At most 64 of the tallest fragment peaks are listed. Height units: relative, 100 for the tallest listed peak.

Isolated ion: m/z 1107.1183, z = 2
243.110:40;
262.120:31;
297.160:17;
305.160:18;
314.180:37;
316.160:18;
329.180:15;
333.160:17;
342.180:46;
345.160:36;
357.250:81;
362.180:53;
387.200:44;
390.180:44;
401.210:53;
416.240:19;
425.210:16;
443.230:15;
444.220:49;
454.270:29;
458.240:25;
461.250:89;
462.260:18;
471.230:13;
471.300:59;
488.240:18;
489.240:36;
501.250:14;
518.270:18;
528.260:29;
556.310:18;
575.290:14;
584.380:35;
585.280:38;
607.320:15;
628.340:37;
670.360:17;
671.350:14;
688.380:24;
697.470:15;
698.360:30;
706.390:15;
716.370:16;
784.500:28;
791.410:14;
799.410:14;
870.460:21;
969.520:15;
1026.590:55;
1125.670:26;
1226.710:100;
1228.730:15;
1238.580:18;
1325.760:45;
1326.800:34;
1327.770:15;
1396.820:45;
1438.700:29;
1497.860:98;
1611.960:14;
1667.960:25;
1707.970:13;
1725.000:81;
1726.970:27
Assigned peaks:
y3 357.250
y4 471.300
y5 584.380
y6 697.470
y7 784.500
y9 1026.590
y10 1125.670
y11 1226.710
y12 1325.760
y13 1396.820
y14 1497.860
y16 1667.960
y17 1725.000
b3 262.120
b4 333.160
b5 390.180
b6 489.240
b9 716.370
y4-NH3 454.270
y17-NH3 1707.970
b6-H2O 471.230
b7-H2O 528.260
b8-H2O 585.280
b9-H2O 698.360
b10-H2O 799.410
b11-H2O 870.460
b12-H2O 969.520
a4 305.160
a6 461.250
a9 688.380
NQ internal 243.110
VNQ internal 342.180
TVNQ internal 443.230
Proposed sequence: FGGAGVGGITAVTVNQSLLNPLK
Chance of being right: 0.99
Modified residues: none | Formula: C99H165N27O30 | Precursor error: +0.2 ppm | Intensity explained: 63% | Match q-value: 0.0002 | Measured neutral mass: 2212.222 Da

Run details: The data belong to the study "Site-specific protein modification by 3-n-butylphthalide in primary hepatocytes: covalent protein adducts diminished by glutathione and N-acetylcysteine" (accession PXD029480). Organism of origin: Rattus norvegicus. Proteolysis: trypsin. Acquired on Q Exactive HF-X.